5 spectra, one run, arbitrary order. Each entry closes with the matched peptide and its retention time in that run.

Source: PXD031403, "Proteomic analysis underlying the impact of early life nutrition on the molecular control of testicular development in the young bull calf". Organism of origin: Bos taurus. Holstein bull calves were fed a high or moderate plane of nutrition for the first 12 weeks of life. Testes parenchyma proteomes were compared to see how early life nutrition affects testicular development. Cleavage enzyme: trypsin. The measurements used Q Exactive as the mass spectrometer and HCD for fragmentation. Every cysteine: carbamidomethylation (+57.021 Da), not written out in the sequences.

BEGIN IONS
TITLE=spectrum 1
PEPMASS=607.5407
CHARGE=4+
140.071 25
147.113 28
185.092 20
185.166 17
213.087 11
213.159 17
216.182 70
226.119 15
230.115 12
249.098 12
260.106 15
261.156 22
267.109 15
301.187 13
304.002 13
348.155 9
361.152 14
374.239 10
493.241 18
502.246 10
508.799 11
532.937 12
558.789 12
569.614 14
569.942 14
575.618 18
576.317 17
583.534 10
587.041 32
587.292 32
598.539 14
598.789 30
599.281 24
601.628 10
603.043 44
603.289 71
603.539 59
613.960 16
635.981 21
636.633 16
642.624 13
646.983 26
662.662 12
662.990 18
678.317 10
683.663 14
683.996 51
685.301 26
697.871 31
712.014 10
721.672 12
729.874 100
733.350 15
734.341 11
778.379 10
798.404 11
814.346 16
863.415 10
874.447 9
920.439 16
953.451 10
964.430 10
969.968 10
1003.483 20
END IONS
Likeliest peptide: QTMQVDEHPRPQTTM(ox)EQLNK
Confidence in the match: secure, 99%
Peak identities: 147.113 -> y(1)+ | 213.087 -> b(2)-NH3+ | 230.115 -> b(2)+ | 261.156 -> y(2)+ | 361.152 -> b(3)+ | 374.239 -> y(3)+ | 575.618 -> y(14)+++ | 603.043 -> parent-H2O++++ | 603.289 -> y(10)++ | 613.960 -> y(15)+++ | 642.624 -> b(16)+++ | 646.983 -> y(16)+++ | 685.301 -> b(17)+++ | 697.871 -> y(12)-CH4SO++ | 729.874 -> y(12)++ | 733.350 -> y(18)+++ | 778.379 -> y(6)+ | 798.404 -> y(13)++ | 814.346 -> b(7)-H2O+ | 920.439 -> y(15)++ | 969.968 -> y(16)++
Eluted at 30.2 min

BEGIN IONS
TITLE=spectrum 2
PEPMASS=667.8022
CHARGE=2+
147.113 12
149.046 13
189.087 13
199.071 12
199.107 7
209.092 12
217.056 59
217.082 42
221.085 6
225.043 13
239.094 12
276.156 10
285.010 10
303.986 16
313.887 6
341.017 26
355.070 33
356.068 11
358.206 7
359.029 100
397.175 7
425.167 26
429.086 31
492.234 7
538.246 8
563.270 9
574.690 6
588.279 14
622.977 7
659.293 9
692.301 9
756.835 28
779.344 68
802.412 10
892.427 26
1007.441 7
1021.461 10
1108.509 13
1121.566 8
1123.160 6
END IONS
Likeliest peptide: EPSEISEASEEK
Confidence in the match: secure, 99%
Peak identities: 147.113 -> y(1)+ | 199.107 -> a(2)+ | 209.092 -> b(2)-H2O+ | 276.156 -> y(2)+ | 425.167 -> b(4)-H2O+ | 492.234 -> y(4)+ | 538.246 -> b(5)-H2O+ | 563.270 -> y(5)+ | 659.293 -> parent-NH3++ | 692.301 -> y(6)+ | 779.344 -> y(7)+ | 892.427 -> y(8)+ | 1021.461 -> y(9)+ | 1108.509 -> y(10)+
Eluted at 25.9 min

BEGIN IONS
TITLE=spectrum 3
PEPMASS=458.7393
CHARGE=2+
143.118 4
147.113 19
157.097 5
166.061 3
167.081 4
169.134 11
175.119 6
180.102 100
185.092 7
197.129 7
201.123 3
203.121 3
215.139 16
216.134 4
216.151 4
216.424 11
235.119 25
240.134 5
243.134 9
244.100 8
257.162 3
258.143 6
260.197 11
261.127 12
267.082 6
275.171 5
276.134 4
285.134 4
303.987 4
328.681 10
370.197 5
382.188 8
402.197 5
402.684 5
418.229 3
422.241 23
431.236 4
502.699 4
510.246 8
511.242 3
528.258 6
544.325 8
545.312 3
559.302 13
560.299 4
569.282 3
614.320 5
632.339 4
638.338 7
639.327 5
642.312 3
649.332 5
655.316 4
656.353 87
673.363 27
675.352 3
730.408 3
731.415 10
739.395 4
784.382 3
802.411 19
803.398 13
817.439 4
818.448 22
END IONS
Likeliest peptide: IM(ox)PHFQK
Confidence in the match: secure, 99%
Peak identities: 147.113 -> y(1)+ | 197.129 -> b(2)-CH4SO+ | 257.162 -> y(2)-H2O+ | 258.143 -> y(2)-NH3+ | 261.127 -> b(2)+ | 275.171 -> y(2)+ | 328.681 -> y(5)++ | 370.197 -> y(6)-CH4SO++ | 382.188 -> int(PHF) | 402.197 -> y(6)++ | 422.241 -> y(3)+ | 510.246 -> int(PHFQ) | 559.302 -> y(4)+ | 639.327 -> y(5)-NH3+ | 642.312 -> b(5)+ | 656.353 -> y(5)+ | 739.395 -> y(6)-CH4SO+ | 803.398 -> y(6)+
Eluted at 23.6 min

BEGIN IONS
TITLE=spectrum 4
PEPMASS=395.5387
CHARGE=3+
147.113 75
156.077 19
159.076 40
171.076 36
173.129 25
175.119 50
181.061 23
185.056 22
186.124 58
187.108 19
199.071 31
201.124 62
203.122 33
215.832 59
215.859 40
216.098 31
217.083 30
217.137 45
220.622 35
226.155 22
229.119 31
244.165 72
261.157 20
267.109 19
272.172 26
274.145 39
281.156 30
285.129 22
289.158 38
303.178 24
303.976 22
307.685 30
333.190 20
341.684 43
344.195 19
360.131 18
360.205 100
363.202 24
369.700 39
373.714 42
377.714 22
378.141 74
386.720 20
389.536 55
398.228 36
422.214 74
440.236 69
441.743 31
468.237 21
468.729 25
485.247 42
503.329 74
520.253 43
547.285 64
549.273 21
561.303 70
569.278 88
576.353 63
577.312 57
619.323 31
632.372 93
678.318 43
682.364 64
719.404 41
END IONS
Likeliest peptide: QSSSLLEHQR
Confidence in the match: secure, 99%
Peak identities: 175.119 -> y(1)+ | 199.071 -> b(2)-NH3+ | 216.098 -> b(2)+ | 220.622 -> y(3)++ | 303.178 -> y(2)+ | 341.684 -> y(5)++ | 389.536 -> parent-H2O+++ | 398.228 -> y(6)++ | 440.236 -> y(3)+ | 441.743 -> y(7)++ | 569.278 -> y(4)+ | 682.364 -> y(5)+
Eluted at 22.8 min

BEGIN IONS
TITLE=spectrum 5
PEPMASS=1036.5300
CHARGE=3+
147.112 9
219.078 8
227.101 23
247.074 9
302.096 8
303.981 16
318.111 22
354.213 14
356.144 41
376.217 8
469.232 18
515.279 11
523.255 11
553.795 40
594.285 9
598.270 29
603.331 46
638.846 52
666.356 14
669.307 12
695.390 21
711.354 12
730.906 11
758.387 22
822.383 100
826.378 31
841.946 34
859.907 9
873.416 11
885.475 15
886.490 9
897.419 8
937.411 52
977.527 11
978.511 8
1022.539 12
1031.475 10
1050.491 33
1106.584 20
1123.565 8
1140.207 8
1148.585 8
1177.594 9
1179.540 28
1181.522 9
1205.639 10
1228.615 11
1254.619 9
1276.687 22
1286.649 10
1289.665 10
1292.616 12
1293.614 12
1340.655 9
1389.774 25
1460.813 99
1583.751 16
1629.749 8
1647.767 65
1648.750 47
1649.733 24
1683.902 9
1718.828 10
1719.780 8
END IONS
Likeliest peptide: KGPAPELQGVEVALAPEELELDPMAM(ox)TQK
Confidence in the match: secure, 98%
Peak identities: 147.112 -> y(1)+ | 219.078 -> int(AM(ox)) | 227.101 -> int(PE) | 354.213 -> b(4)+ | 356.144 -> int(PEE) | 376.217 -> y(3)+ | 469.232 -> int(PEEL) | 523.255 -> y(4)+ | 553.795 -> b(11)++ | 594.285 -> y(5)+ | 598.270 -> int(PEELE) | 603.331 -> b(12)++ | 638.846 -> b(13)++ | 695.390 -> b(14)++ | 711.354 -> int(PEELEL) | 730.906 -> b(15)++ | 758.387 -> y(7)-CH4SO+ | 822.383 -> y(7)+ | 859.907 -> y(15)++ | 873.416 -> y(8)-CH4SO+ | 937.411 -> y(8)+ | 977.527 -> b(10)+ | 1050.491 -> y(9)+ | 1106.584 -> b(11)+ | 1179.540 -> y(10)+ | 1205.639 -> b(12)+ | 1228.615 -> y(11)-CH4SO+ | 1276.687 -> b(13)+ | 1292.616 -> y(11)+ | 1293.614 -> y(11)+ isotope | 1389.774 -> b(14)+ | 1460.813 -> b(15)+ | 1583.751 -> y(14)-CH4SO+ | 1629.749 -> y(14)-H2O+ | 1647.767 -> y(14)+
Eluted at 97.8 min